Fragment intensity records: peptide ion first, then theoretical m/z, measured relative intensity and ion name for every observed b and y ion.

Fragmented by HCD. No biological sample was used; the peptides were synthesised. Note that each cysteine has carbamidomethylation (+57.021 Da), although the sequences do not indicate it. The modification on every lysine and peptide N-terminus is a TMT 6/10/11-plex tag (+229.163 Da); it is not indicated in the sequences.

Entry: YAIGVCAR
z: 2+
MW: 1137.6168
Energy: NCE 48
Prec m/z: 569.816
175.1190 | 67 "y1" / 246.1561 | 19 "y2" / 393.2336 | 72 "b1" / 406.1867 | 7 "y3" / 464.2707 | 100 "b2" / 562.2766 | 7 "y5" / 577.3547 | 30 "b3" / 634.3762 | 53 "b4" / 675.3607 | 5 "y6" / 733.4446 | 3 "b5"
746.3978 | 6 "y7"

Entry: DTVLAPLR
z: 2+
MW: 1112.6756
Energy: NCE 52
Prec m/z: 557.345
175.1190 | 56 "y1" / 288.2030 | 2 "y2" / 345.1971 | 100 "b1" / 385.2558 | 10 "y3" / 446.2448 | 41 "b2" / 456.2929 | 4 "y4" / 545.3132 | 38 "b3" / 569.3770 | 2 "y5" / 658.3973 | 21 "b4" / 729.4344 | 5 "b5"
769.4930 | 5 "y7"

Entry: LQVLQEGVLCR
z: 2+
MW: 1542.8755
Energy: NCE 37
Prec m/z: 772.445
175.1190 | 19 "y1" / 335.1496 | 4 "y2" / 343.2543 | 100 "b1" / 448.2337 | 3 "y3" / 471.3128 | 32 "b2" / 547.3021 | 9 "y4" / 570.3813 | 21 "b3" / 604.3235 | 23 "y5" / 683.4653 | 20 "b4" / 733.3661 | 6 "y6"
811.5239 | 14 "b5" / 861.4247 | 9 "y7" / 940.5665 | 9 "b6" / 974.5088 | 16 "y8" / 997.5880 | 15 "b7" / 1073.5771 | 13 "y9" / 1096.6564 | 10 "b8" / 1209.7405 | 3 "b9" / 1369.7711 | 5 "b10"

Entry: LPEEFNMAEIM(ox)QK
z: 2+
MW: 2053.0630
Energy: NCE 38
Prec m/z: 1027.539
343.2543 | 100 "b1" / 376.2757 | 32 "y1" / 440.3070 | 3 "b2" / 504.3343 | 21 "y2" / 569.3496 | 13 "b3" / 651.3697 | 6 "y3" / 698.3922 | 16 "b4" / 764.4538 | 4 "y4" / 845.4606 | 6 "b5" / 893.4964 | 3 "y5"
959.5035 | 14 "b6" / 964.5335 | 3 "y6" / 1090.5441 | 7 "b7" / 1095.5740 | 1 "y7" / 1161.5812 | 7 "b8" / 1209.6169 | 1 "y8" / 1290.6238 | 11 "b9" / 1403.7078 | 5 "b10" / 1711.8232 | 1 "y12"

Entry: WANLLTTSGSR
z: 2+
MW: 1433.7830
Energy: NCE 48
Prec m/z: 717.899
175.1190 | 51 "y1" / 319.1725 | 12 "y3" / 406.2045 | 17 "y4" / 416.2495 | 49 "b1" / 487.2866 | 38 "b2" / 507.2521 | 9 "y5" / 601.3296 | 100 "b3" / 608.2998 | 9 "y6" / 714.4136 | 40 "b4" / 721.3839 | 7 "y7"
827.4977 | 9 "b5" / 834.4680 | 3 "y8" / 928.5453 | 2 "b6" / 948.5109 | 4 "y9" / 1019.5480 | 7 "y10"

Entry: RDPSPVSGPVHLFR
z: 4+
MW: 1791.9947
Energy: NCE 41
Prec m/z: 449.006
175.1190 | 100 "y1" / 193.6393 | 17 "b1(2+)" / 251.1528 | 67 "b2(2+)" / 286.6688 | 32 "y4(2+)" / 299.6791 | 3 "b3(2+)" / 322.1874 | 37 "y2" / 343.1952 | 51 "b4(2+)" / 391.7216 | 16 "b5(2+)" / 435.2714 | 95 "y3" / 441.2558 | 34 "b6(2+)"
484.7718 | 38 "b7(2+)" / 501.2982 | 23 "b2" / 513.2825 | 96 "b8(2+)" / 561.8089 | 18 "b9(2+)" / 572.3303 | 63 "y4" / 598.3510 | 6 "b3" / 611.3431 | 5 "b10(2+)" / 671.3987 | 14 "y5" / 685.3831 | 9 "b4" / 768.4515 | 9 "y6"
825.4730 | 6 "y7" / 881.5042 | 4 "b6" / 912.5050 | 19 "y8" / 1011.5734 | 5 "y9" / 1025.5577 | 17 "b8"

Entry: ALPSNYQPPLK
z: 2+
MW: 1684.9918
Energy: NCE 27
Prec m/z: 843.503
301.2073 | 29 "b1" / 376.2757 | 17 "y1" / 414.2914 | 84 "b2" / 489.3598 | 1 "y2" / 511.3441 | 2 "b3" / 586.4125 | 9 "y3" / 598.3762 | 3 "b4" / 636.8611 | 5 "y9(2+)" / 683.4653 | 100 "y4" / 693.4031 | 6 "y10(2+)"
712.4191 | 7 "b5" / 811.5239 | 7 "y5" / 875.4824 | 10 "b6" / 974.5872 | 3 "y6" / 1003.5410 | 34 "b7" / 1088.6301 | 2 "y7" / 1100.5938 | 1 "b8" / 1175.6622 | 2 "y8" / 1272.7150 | 22 "y9" / 1310.7306 | 2 "b10"
1385.7991 | 2 "y10"

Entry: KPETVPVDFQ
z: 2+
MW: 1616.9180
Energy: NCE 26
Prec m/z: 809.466
147.0764 | 8 "y1" / 294.1448 | 6 "y2" / 409.1718 | 3 "y3" / 507.3234 | 28 "b5(2+)" / 555.8498 | 6 "b6(2+)" / 587.4281 | 16 "b1" / 605.2930 | 35 "y5" / 605.3840 | 17 "b7(2+)" / 662.8975 | 100 "b8(2+)" / 704.3614 | 2 "y6"
736.4317 | 38 "b9(2+)" / 813.5234 | 3 "b3" / 914.5712 | 9 "b4" / 1013.6395 | 49 "b5" / 1031.5044 | 5 "y9" / 1209.7607 | 8 "b7" / 1324.7877 | 10 "b8" / 1471.8561 | 3 "b9"

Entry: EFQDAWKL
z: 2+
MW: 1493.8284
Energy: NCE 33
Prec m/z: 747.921
359.2128 | 63 "b1" / 489.3598 | 37 "y2" / 506.2812 | 23 "b2" / 634.3398 | 15 "b3" / 675.4391 | 26 "y3" / 682.3741 | 100 "b7(2+)" / 746.4763 | 95 "y4" / 749.3668 | 98 "b4" / 820.4039 | 22 "b5" / 861.5032 | 20 "y5"
989.5618 | 20 "y6" / 1006.4832 | 20 "b6" / 1136.6301 | 33 "y7"